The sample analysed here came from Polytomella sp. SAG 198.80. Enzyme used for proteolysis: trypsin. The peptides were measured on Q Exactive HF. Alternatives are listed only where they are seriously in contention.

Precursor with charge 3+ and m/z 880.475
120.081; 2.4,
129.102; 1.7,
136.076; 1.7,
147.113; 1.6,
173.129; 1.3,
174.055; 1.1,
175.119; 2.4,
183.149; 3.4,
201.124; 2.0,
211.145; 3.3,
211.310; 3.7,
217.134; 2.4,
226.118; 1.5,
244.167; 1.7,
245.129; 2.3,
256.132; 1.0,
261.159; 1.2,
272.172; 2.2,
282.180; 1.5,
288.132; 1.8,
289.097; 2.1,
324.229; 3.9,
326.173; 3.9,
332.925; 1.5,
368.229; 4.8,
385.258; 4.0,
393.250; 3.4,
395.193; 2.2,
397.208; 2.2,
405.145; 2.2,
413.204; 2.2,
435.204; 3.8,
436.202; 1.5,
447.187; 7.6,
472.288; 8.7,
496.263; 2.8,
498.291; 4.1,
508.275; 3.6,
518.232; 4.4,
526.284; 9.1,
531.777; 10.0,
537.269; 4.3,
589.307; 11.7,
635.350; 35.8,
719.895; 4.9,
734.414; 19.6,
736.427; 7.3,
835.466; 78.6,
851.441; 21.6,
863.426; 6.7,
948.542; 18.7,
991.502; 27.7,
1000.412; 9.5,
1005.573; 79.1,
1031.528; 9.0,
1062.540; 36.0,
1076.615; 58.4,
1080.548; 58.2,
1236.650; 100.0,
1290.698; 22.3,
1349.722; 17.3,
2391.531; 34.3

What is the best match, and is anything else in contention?
IPDSLPLDASAPLLC[+57.0215]AGITVYSPIR
Match confidence: confident

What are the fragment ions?
175.119 (y1), 385.258 (y3), 472.288 (y4), 635.350 (y5), 734.414 (y6), 835.466 (y7), 948.542 (y8), 1005.573 (y9), 1076.615 (y10), 1236.650 (y11), 1349.722 (y12), 211.145 (b2), 326.173 (b3), 413.204 (b4), 526.284 (b5), 736.427 (b7), 851.441 (b8), 1080.548 (b11), 1290.698 (b13), 368.229 (y3-NH3), 395.193 (b4-H2O), 508.275 (b5-H2O), 991.502 (b10-H2O), 1062.540 (b11-H2O), 183.149 (a2), 498.291 (a5), 173.129 (int. SL-CO), 201.124 (int. SL), 282.180 (int. APL), 289.097 (int. C[+57.0215]AG), 324.229 (int. LPL), 397.208 (int. PLDA), 136.076 (immonium Y)

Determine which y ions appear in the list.
y1, y3, y4, y5, y6, y7, y8, y9, y10, y11 and y12.

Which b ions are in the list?
b2, b3, b4, b5, b7, b8, b11 and b13.